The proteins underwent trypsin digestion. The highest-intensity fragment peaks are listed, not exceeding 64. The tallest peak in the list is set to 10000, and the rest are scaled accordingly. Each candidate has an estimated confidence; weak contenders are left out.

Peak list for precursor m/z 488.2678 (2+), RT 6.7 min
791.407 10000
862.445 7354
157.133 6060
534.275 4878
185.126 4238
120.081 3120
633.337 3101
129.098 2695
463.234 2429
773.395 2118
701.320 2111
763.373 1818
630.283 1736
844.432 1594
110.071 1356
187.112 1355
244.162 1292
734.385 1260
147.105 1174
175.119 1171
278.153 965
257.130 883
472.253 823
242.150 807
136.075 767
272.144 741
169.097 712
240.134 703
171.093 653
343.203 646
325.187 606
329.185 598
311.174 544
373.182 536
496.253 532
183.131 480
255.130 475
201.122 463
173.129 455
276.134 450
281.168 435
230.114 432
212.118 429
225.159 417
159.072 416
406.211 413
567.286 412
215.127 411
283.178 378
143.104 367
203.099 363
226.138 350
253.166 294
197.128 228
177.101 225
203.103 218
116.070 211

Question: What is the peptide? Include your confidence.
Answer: IAGTVAGQMK (99%)

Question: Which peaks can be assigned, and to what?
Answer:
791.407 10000 y8+
862.445 7354 y9+
157.133 6060 a2+
534.275 4878 y5+
185.126 4238 b2+
120.081 3120 none
633.337 3101 y6+
129.098 2695 none
463.234 2429 y4+
773.395 2118 y8-H2O+
701.320 2111 none
763.373 1818 none
630.283 1736 none
844.432 1594 y9-H2O+
110.071 1356 none
187.112 1355 none
244.162 1292 none
734.385 1260 y7+
147.105 1174 none
175.119 1171 none
278.153 965 y2+
257.130 883 none
472.253 823 none
242.150 807 b3+
136.075 767 none
272.144 741 none
169.097 712 none
240.134 703 none
171.093 653 none
343.203 646 none
325.187 606 b4-H2O+
329.185 598 none
311.174 544 none
373.182 536 none
496.253 532 none
183.131 480 none
255.130 475 none
201.122 463 int(TV)
173.129 455 int(TV-CO)
276.134 450 none
281.168 435 none
230.114 432 int(AGT)
212.118 429 none
225.159 417 none
159.072 416 none
406.211 413 y3+
567.286 412 none
215.127 411 none
283.178 378 none
143.104 367 none
203.099 363 none
226.138 350 none
253.166 294 none
197.128 228 none
177.101 225 none
203.103 218 none
116.070 211 none

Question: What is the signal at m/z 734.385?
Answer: m/z: 734.385 | Ion: y7+ | Description: the last 7 residues (TVAGQMK), charge 1+

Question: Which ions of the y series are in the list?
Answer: y2, y3, y4, y5, y6, y7, y8 and y9.

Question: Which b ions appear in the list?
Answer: b2 and b3.